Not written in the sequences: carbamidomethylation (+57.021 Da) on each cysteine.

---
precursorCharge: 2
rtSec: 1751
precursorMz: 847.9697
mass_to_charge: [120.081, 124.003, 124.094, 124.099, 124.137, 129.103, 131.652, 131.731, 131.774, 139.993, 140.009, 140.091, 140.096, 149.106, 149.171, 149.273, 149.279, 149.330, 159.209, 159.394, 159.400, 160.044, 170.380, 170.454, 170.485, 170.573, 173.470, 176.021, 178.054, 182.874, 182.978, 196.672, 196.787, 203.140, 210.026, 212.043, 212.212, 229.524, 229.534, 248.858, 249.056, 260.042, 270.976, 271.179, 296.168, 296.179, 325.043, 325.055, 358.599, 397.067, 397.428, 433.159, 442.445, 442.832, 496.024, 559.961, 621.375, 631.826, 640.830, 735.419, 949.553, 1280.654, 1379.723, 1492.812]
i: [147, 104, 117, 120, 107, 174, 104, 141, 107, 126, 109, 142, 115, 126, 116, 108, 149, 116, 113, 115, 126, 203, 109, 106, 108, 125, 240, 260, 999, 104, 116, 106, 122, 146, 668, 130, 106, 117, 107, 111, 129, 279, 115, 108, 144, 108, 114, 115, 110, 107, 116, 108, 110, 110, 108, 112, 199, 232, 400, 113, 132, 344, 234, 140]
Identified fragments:
  203.140 y2
  621.375 b6
  735.419 b8
  949.553 b10
  1280.654 b13
  640.830 b13²⁺
  1379.723 b14
  1492.812 b15
  631.826 b13-H2O²⁺
Sequence: ILHSAVGGITESDVLLA (highly likely)
Modified residues: none
Formula: C75H127N19O25
Calculated monoisotopic mass: 1693.9251 Da
Precursor mass error: -0.1 ppm
Intensity explained: 19%
Taxon: Kuenenia stuttgartiensis
Observed mass: 1693.925 Da
Peptide ends: one end was not made by the enzyme

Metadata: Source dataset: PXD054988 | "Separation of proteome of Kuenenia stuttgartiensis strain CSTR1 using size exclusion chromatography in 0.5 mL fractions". The material is from Candidatus Kuenenia stuttgartensis. Experimental condition: run type: fraction series; strain: CSTR1; material: cell extract; extract: size exclusion fraction F18 (0.5 mL); fraction: F18. Protein cleavage by trypsin. Note that the data were acquired on Orbitrap Fusion with HCD fragmentation.